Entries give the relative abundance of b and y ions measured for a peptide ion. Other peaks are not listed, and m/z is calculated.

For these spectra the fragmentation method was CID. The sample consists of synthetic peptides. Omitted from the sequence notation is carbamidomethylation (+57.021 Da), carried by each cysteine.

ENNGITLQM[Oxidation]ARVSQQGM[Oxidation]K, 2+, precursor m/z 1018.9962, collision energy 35
- (294.1482, 5) y2
- (351.1697, 18) y3
- (358.1357, 4) b3
- (415.1572, 23) b4
- (479.2282, 42) y4
- (510.7664, 14) y9^2
- (528.2413, 22) b5
- (607.2868, 26) y5
- (622.8062, 3) b11^2
- (672.3405, 3) b12^2
- (694.3188, 91) y6
- (704.8554, 21) y12^2
- (742.3730, 58) b7
- (755.3793, 100) y13^2
- (779.8857, 41) b14^2
- (793.3873, 41) y7
- (840.4320, 39) y15^2
- (870.4316, 11) b8
- (872.4258, 64) b16^2
- (897.4535, 55) y16^2
- (949.4884, 68) y8
- (1088.5040, 4) b10
- (1167.5609, 65) y10
- (1244.6052, 51) b11
- (1295.6195, 80) y11
- (1343.6736, 55) b12
- (1408.7035, 24) y12
- (1430.7057, 29) b13
- (1509.7512, 73) y13
- (1622.8353, 5) y14
- (1743.8442, 9) b16

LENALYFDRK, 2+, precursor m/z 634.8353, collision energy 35
- (243.1339, 14) b2
- (303.2139, 39) y2
- (357.1768, 15) b3
- (418.2408, 14) y3
- (421.2320, 2) y6^2
- (428.2140, 20) b4
- (456.7505, 3) y7^2
- (513.7720, 95) y8^2
- (541.2980, 19) b5
- (565.3093, 39) y4
- (578.2933, 23) y9^2
- (704.3614, 10) b6
- (728.3726, 100) y5
- (841.4567, 53) y6
- (851.4298, 2) b7
- (912.4938, 27) y7
- (966.4567, 17) b8
- (1026.5367, 40) y8
- (1122.5579, 10) b9
- (1155.5793, 2) y9

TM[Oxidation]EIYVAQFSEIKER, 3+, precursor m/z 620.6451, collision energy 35
- (175.1190, 1) y1
- (249.0903, 7) b2
- (273.1739, 1) y4^2
- (304.1616, 1) y2
- (337.6952, 1) y5^2
- (378.1329, 5) b3
- (381.2112, 1) y6^2
- (432.2565, 2) y3
- (454.7455, 3) y7^2
- (491.2170, 5) b4
- (518.7747, 3) y8^2
- (545.3406, 2) y4
- (554.2933, 5) y9^2
- (603.8275, 8) y10^2
- (654.2803, 1) b5
- (674.3832, 1) y5
- (685.3591, 42) y11^2
- (741.9012, 26) y12^2
- (753.3488, 1) b6
- (761.4152, 3) y6
- (806.4225, 100) y13^2
- (824.3859, 1) b7
- (843.4082, 1) b14^2
- (879.9402, 5) y14^2
- (908.4836, 3) y7
- (952.4445, 1) b8
- (1036.5422, 1) y8
- (1099.5128, 1) b9
- (1107.5793, 1) y9
- (1186.5449, 1) b10
- (1206.6477, 1) y10
- (1315.5875, 1) b11
- (1369.7111, 1) y11
- (1428.6715, 1) b12

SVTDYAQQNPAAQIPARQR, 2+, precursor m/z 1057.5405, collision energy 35
- (303.1775, 1) y2
- (403.1823, 1) b4
- (530.3157, 1) y4
- (554.3227, 2) y10^2
- (566.2457, 1) b5
- (611.3442, 4) y11^2
- (627.3685, 3) y5
- (637.2828, 1) b6
- (675.3735, 1) y12^2
- (739.4028, 2) y13^2
- (740.4526, 2) y6
- (765.3414, 1) b7
- (774.9213, 3) y14^2
- (856.4530, 100) y15^2
- (868.5112, 1) y7
- (893.4000, 1) b8
- (906.4554, 1) b17^2
- (913.9664, 3) y16^2
- (939.5483, 1) y8
- (964.4903, 1) y17^2
- (970.4847, 1) b18^2
- (1007.4429, 2) b9
- (1010.5854, 1) y9
- (1104.4956, 1) b10
- (1107.6382, 4) y10
- (1175.5327, 1) b11
- (1221.6810, 1) y11
- (1246.5698, 1) b12
- (1349.7396, 1) y12
- (1374.6284, 1) b13
- (1477.7982, 1) y13
- (1487.7125, 1) b14
- (1548.8353, 1) y14
- (1711.8987, 1) y15
- (1811.9034, 1) b17
- (1927.9733, 1) y17
- (1939.9620, 2) b18

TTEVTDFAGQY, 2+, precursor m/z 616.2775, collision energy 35
- (182.0812, 29) y1
- (203.1026, 3) b2
- (310.1397, 4) y2
- (332.1452, 2) b3
- (367.1612, 5) y3
- (431.2137, 27) b4
- (438.1983, 1) y4
- (532.2613, 2) b5
- (585.2667, 9) y5
- (700.2937, 3) y6
- (794.3567, 2) b7
- (801.3414, 100) y7
- (865.3938, 1) b8
- (900.4098, 17) y8
- (922.4153, 5) b9
- (1029.4524, 1) y9
- (1050.4739, 50) b10

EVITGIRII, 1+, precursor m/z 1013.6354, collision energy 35
- (342.2024, 2) b3
- (401.2871, 6) y3
- (443.2500, 2) b4
- (500.2715, 9) b5
- (514.3712, 4) y4
- (571.3926, 8) y5
- (613.3555, 8) b6
- (672.4403, 9) y6
- (769.4567, 100) b7
- (785.5244, 6) y7
- (882.5407, 39) b8
- (884.5928, 83) y8